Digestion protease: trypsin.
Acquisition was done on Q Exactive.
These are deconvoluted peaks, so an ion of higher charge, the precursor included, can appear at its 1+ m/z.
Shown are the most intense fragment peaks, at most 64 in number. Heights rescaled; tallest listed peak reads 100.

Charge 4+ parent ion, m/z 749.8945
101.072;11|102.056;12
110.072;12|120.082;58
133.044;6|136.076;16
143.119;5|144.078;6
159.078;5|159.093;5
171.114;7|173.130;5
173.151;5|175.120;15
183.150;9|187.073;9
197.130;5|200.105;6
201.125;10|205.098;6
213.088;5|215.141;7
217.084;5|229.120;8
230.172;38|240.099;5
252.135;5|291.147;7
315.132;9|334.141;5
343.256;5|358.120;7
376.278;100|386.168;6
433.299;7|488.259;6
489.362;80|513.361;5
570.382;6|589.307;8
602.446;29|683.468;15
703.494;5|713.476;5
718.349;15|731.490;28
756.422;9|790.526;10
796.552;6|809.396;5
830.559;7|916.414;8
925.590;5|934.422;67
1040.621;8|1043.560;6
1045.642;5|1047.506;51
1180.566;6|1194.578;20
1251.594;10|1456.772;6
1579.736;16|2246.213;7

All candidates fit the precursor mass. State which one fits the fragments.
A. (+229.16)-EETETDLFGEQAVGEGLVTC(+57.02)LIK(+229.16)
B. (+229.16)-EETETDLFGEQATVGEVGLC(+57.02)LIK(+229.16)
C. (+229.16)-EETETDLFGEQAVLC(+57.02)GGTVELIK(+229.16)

(C)

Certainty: very strong, 99%
Peak identities: 101.072 imm Q | 102.056 imm E | 120.082 imm F | 133.044 imm C(cam) | 143.119 int(AV-CO) | 159.078 int(GT) | 171.114 int(AV) | 173.130 int(TV-CO) | 187.073 int(GE) | 200.105 int(QA) | 201.125 int(TV) | 205.098 int(FG) | 217.084 int(TD) | 229.120 int(DL) | 230.172 cleaved tag | 315.132 int(GEQ) | 334.141 int(FGE) | 376.278 y1 | 386.168 int(GEQA) | 488.259 b2 | 489.362 y2 | 589.307 b3 | 602.446 y3 | 713.476 y4-H2O | 718.349 b4 | 731.490 y4 | 830.559 y5 | 916.414 b6-H2O | 934.422 b6 | 1045.642 y8 | 1047.506 b7 | 1194.578 b8 | 1251.594 b9 | 1579.736 b12